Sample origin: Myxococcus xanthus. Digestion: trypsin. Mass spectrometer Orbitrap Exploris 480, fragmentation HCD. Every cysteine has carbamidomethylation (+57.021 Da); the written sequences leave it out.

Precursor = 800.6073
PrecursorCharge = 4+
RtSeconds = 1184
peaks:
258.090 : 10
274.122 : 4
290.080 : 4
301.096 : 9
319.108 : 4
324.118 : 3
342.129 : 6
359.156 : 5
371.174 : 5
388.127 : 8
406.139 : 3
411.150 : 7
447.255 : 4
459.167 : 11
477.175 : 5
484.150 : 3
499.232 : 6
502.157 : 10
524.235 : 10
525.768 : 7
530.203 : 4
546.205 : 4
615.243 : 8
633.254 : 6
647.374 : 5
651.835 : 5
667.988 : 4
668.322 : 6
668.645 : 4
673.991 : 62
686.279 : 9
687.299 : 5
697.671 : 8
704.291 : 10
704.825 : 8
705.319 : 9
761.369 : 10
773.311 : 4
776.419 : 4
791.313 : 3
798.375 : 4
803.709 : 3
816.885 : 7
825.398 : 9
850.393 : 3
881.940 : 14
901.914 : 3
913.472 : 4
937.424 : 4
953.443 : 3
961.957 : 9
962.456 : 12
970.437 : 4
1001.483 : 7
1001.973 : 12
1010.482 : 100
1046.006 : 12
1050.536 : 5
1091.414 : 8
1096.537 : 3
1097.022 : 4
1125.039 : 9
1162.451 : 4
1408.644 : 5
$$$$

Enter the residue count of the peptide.
A total of 28 residues.

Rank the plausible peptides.
  ETECLASCGTAPCLQINEDHHESLTQAK (0.99)

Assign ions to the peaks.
[(258.090, "internal PC"), (274.122, "internal CL"), (290.080, "internal EC"), (301.096, "internal ASC-H2O"), (319.108, "internal ASC"), (342.129, "b3-H2O+"), (371.174, "internal PCL"), (406.139, "internal SCGT"), (447.255, "y4+"), (499.232, "internal PCLQ"), (502.157, "b4-H2O+"), (525.768, "y9++"), (615.243, "b5-H2O+"), (633.254, "b5+"), (647.374, "y6+"), (673.991, "y17+++"), (686.279, "b6-H2O+"), (697.671, "y18+++"), (704.291, "b6+"), (704.825, "y12++"), (761.369, "y13++"), (773.311, "b7-H2O+"), (776.419, "y7+"), (791.313, "b7+"), (803.709, "y21+++"), (816.885, "y14-NH3++"), (825.398, "y14++"), (881.940, "y15++"), (913.472, "y8+"), (953.443, "y16-NH3++"), (961.957, "y16++"), (962.456, "y16++ 13C"), (1001.483, "y17-H2O++"), (1001.973, "y17-NH3++"), (1010.482, "y17++"), (1046.006, "y18++"), (1050.536, "y9+"), (1091.414, "b10-H2O+"), (1096.537, "y19++"), (1125.039, "y20++"), (1162.451, "b11-H2O+"), (1408.644, "y12+")]

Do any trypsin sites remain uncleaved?
There are none.

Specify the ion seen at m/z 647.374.
Ion y6+ is the peak at m/z 647.374: the last 6 residues (SLTQAK), charge 1+.

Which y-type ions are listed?
y4, y6, y7, y8, y9, y12, y13, y14, y15, y16, y17, y18, y19, y20 and y21.

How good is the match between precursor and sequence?
The calculated value is m/z 800.6077, and the resulting error is -0.5 ppm.